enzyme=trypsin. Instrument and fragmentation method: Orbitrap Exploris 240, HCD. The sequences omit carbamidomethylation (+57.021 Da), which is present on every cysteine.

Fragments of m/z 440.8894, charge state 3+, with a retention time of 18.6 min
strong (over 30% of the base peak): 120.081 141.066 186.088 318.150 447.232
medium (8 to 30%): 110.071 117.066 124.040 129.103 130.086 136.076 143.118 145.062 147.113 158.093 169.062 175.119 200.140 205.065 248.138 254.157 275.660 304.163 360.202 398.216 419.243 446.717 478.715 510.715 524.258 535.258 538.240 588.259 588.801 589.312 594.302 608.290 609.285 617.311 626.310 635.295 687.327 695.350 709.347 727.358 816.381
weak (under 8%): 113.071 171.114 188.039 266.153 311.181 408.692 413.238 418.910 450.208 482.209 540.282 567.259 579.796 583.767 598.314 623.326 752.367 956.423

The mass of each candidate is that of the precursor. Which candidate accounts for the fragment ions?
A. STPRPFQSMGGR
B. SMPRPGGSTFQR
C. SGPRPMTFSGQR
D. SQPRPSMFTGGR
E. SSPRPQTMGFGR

Answer: C (SGPRPMTFSGQR).

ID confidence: almost certain
Assignments: F immonium at 120.081 | y4 at 447.232 | internal-GQ at 186.088 | y1 at 175.119 | y5 at 594.302 | y10 2+ at 588.801 | y3 at 360.202 | b7 at 727.358 | b7-H2O at 709.347 | b2 at 145.062 | a2 at 117.066 | b6 at 626.310 | b5 2+ at 248.138 | y1-NH3 at 158.093 | y6 at 695.350 | b6-NH3 at 609.285 | b4 at 398.216 | y11 2+ at 617.311 | y9 2+ at 540.282 | y10-H2O 2+ at 579.796 | a6 at 598.314